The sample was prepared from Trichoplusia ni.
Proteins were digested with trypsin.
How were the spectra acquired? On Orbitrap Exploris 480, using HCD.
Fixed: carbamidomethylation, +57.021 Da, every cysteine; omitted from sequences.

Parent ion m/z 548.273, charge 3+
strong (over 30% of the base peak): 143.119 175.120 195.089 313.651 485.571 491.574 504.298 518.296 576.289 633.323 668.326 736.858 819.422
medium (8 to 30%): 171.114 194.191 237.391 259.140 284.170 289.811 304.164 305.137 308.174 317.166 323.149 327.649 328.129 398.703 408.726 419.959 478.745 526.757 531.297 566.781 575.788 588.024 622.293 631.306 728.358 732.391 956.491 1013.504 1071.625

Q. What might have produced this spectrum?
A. AVHGQHGHSVDTLER
How sure: confident

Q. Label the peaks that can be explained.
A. {"y1 +R": 175.120, "y2 +E": 304.164, "y4 +TL": 518.296, "y5 +D": 633.323, "y5^2+": 317.166, "y6 +V": 732.391, "y7 +S": 819.422, "y8 +H": 956.491, "y8^2+": 478.745, "y9 +G": 1013.504, "y10^2+ +H": 575.788, "y12^2+ +GQ": 668.326, "y13^2+ +H": 736.858, "y13^3+": 491.574, "b2 +AV": 171.114, "b3 +H": 308.174, "y10-H2O^2+": 566.781, "y11-NH3^2+": 631.306, "a2": 143.119, "internal HG": 195.089, "internal HGQ": 323.149, "y10^2+ isotope": 576.289}